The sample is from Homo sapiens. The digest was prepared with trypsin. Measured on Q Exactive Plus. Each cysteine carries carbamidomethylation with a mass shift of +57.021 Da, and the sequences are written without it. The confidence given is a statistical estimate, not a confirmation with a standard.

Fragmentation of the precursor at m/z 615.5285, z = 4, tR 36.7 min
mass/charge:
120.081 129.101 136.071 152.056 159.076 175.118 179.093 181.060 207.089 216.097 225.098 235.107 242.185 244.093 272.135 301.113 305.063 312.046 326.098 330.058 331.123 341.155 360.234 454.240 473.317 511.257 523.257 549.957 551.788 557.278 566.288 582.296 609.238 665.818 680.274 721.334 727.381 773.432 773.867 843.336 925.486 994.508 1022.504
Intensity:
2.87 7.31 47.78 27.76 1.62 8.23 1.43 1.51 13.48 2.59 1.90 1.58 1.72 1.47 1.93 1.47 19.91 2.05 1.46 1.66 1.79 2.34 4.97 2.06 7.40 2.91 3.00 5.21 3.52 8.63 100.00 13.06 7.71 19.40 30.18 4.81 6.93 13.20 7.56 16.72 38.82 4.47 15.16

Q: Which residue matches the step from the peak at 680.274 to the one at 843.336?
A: Delta = 163.062; match: tyrosine (Y) (residue mass 163.063).

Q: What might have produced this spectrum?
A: RDS[Phospho]LGAYASQDANEQGQDLGKR
Estimated probability: 99%

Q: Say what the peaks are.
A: 175.118 [y1] | 272.135 [b2] | 301.113 [DAN internal] | 331.123 [SQD internal] | 341.155 [b3-H3PO4] | 360.234 [y3] | 454.240 [b4-H3PO4] | 473.317 [y4] | 511.257 [b5-H3PO4] | 582.296 [b6-H3PO4] | 609.238 [b5] | 665.818 [y12++] | 680.274 [b6] | 721.334 [y13-NH3++] | 843.336 [b7]

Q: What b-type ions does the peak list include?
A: b2, b5, b6 and b7.

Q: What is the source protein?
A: 182 kDa tankyrase-1-binding protein (TNKS1BP1, Q9C0C2), residues 891 to 912.